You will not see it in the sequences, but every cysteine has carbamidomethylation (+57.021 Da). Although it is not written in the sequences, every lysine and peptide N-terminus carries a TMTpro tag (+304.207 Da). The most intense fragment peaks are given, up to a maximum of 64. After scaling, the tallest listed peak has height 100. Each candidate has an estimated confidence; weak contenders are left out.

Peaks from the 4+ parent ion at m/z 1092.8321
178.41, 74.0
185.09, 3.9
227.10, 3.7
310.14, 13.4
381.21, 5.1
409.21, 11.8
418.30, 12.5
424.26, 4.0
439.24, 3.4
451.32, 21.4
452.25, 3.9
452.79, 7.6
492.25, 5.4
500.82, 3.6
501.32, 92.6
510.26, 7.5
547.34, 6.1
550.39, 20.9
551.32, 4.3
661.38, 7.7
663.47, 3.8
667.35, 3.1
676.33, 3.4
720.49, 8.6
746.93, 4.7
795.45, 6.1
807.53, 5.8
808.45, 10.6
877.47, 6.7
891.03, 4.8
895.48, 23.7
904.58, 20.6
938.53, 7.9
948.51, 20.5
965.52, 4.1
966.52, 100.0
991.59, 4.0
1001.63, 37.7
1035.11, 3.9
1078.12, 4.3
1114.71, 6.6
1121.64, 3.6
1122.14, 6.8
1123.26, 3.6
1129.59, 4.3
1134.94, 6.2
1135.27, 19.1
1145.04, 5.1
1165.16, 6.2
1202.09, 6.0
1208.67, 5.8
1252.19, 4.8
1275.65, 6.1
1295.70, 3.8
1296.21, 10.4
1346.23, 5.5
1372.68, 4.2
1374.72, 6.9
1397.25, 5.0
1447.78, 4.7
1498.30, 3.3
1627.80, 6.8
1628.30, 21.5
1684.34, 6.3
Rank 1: IENFSAPPDVTTTTSSSSSSSSIRPANIDLPPSGIVK
Chance of being right: 99%
Theoretical neutral mass: 4367.2993 Da; Precursor mass error: -0.0 ppm; Explained intensity: 79%; Order not shown by the fragments: P7-D9, S20-I23, P25-D29
Interpreted peaks:
y1 +K	451.32
y2 +V	550.39
y3 +I	663.47
y4 +G	720.49
y5 +S	807.53
y6 +P	904.58
y6++	452.79
y7 +P	1001.63
y7++	501.32
y8 +L	1114.71
y14++	891.03
y18++	1078.12
y19++ +S	1121.64
y20++ +S	1165.16
y21++ +S	1208.67
y22++ +S	1252.19
y23++ +S	1295.70
y24++ +T	1346.23
y31+++	1134.94
b1 +I	418.30
b2 +E	547.34
b3 +N	661.38
b4 +F	808.45
b5 +S	895.48
b6 +A	966.52
b9 +PPD	1275.65
b10 +V	1374.72
b24++	1372.68
b29++	1627.80
b30++ +L	1684.34
b5-H2O	877.47
b6-H2O	948.51
a6	938.53
internal PS	185.09
internal PPD	310.14
internal PPDV	409.21
internal RPAN	439.24
internal PPSGI	452.25
internal PPDVT	510.26
internal PPSGIV	551.32
y19++ M+1	1122.14
y31+++ M+1	1135.27
y23++ M+1	1296.21
b29++ M+1	1628.30

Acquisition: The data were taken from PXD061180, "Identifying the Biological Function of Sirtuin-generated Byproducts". The sample derives from Homo sapiens. Recorded for this sample: strain: HCT116; material: cell lysate; extract: soluble fraction after 48-58 °C heat gradient; multiplexed treatments: water control, O-acetyl-ADP-ribose, ADP-ribose, nicotinamide, NAD, AMP (1 mM each). Digestion was done with trypsin. Fragmentation by HCD; spectra measured on Orbitrap Fusion Lumos.